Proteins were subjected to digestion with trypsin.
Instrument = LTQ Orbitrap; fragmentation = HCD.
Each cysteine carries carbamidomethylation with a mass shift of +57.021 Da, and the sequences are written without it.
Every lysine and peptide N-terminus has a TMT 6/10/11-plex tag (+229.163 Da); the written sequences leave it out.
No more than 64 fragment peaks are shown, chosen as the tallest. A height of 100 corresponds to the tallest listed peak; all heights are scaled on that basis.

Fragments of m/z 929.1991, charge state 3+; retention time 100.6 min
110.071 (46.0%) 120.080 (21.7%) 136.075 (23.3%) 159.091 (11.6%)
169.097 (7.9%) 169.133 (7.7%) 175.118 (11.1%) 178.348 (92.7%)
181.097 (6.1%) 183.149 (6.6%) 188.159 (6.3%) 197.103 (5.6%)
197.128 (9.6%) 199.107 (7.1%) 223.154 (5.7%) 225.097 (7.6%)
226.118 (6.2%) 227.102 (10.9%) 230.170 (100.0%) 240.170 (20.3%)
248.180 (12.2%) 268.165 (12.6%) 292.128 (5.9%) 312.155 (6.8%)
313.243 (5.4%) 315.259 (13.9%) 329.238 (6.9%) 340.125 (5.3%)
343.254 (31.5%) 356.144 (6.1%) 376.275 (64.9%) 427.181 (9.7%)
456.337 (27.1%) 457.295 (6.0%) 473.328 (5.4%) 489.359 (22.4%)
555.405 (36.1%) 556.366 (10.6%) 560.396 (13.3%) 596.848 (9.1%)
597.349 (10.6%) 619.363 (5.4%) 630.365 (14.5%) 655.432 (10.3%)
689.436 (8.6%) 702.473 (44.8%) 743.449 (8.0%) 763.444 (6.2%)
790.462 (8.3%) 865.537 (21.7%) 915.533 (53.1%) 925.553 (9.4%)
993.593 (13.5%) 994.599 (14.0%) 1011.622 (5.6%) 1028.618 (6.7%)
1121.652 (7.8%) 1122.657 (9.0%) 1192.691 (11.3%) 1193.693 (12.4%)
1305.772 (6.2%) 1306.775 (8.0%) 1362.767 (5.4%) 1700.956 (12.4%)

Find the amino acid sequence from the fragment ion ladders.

Precursor at m/z 929.1991 and 3+, hence neutral mass 2784.575 Da.

y-ion ladder, read starting at the C-terminus, from H2O plus a proton (19.018):
y1 376.275: +357.257 = K(+229.16)
y2 489.359: +113.084 = L/I
y3 560.396: +71.037 = A
y4 689.436: +129.040 = E
y6 915.533: +226.097 = a gap, perhaps E + P
y7 1028.618: +113.085 = L/I
Step from the final y ion to the whole peptide (MH+): 1756.96 = a stretch that the mass alone does not identify

b series, N-terminal residue first, counted from a proton (1.007):
b1 343.254: +342.247 = L/I with the terminal +229.16
b2 456.337: +113.083 = L/I
b3 555.405: +99.068 = V
b4 702.473: +147.068 = F
b5 865.537: +163.064 = Y
b6 993.593: +128.056 = Q
b7 1121.652: +128.059 = Q
b8 1192.691: +71.039 = A
b9 1305.772: +113.081 = L/I

Joining the ladders at b 1305.772 and y 1028.618: 452.20 = a stretch that the mass alone does not identify

From these steps alone: LLVFYQQAL[gap 452.20]L[gap 226.097]EALK. Mass does not tell L from I, so L stands for either.

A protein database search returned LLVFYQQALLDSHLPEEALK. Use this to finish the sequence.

452.20: LDSH, 452.202 by calculation
226.097: PE, 226.095 by calculation
Whole peptide: calculated 2784.583 Da, measured 2784.575.

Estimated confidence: 99%
Fragment assignments: 376.275 y1; 489.359 y2; 560.396 y3; 689.436 y4; 915.533 y6; 1028.618 y7; 343.254 b1; 456.337 b2; 555.405 b3; 702.473 b4; 865.537 b5; 993.593 b6; 1121.652 b7; 1192.691 b8; 1305.772 b9; 315.259 a1; 197.103 int. SH-CO; 199.107 int. PE-CO; 225.097 int. SH; 227.102 int. PE; 292.128 int. YQ; 340.125 int. DSH; 356.144 int. PEE; 427.181 int. PEEA; 110.071 H immonium; 120.080 F immonium; 136.075 Y immonium; 230.170 cleaved tag; 994.599 b6 isotope; 1122.657 b7 isotope; 1193.693 b8 isotope; 1306.775 b9 isotope